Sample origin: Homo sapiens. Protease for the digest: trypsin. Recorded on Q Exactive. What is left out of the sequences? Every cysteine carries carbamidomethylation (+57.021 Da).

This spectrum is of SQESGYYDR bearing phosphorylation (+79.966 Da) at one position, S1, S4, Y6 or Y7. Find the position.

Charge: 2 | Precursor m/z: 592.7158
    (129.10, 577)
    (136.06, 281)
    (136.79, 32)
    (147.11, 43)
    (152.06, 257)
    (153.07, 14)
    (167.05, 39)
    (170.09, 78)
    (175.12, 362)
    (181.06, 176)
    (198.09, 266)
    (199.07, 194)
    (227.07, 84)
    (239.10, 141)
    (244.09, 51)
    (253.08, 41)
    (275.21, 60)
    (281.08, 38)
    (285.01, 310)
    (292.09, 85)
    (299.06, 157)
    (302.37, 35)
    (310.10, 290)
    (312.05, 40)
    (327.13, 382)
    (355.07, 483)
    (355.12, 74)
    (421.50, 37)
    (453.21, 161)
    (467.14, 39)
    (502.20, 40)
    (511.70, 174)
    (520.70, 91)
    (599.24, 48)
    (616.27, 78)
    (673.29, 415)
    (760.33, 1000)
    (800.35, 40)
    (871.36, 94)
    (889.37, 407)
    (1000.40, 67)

The site is S1, that is, S[+79.9663]QESGYYDR. Localization to S1 is in line with y6 at 760.33 and y7 at 889.37; localization to S4 is not. A fit to y5 at 673.29, y6 at 760.33 and y7 at 889.37 is obtained with S1 and not with Y6. S1 fits y5 at 673.29, y6 at 760.33 and y7 at 889.37; the alternative, Y7, fails to.

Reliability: 99%
Annotation:
m/z 760.33: y6
m/z 673.29: y5
m/z 889.37: y7
m/z 327.13: b3-H3PO4
m/z 175.12: y1
m/z 198.09: b2-H3PO4
m/z 453.21: y3
m/z 871.36: y7-H2O
m/z 616.27: y4
m/z 1000.40: y8-NH3
m/z 599.24: y4-NH3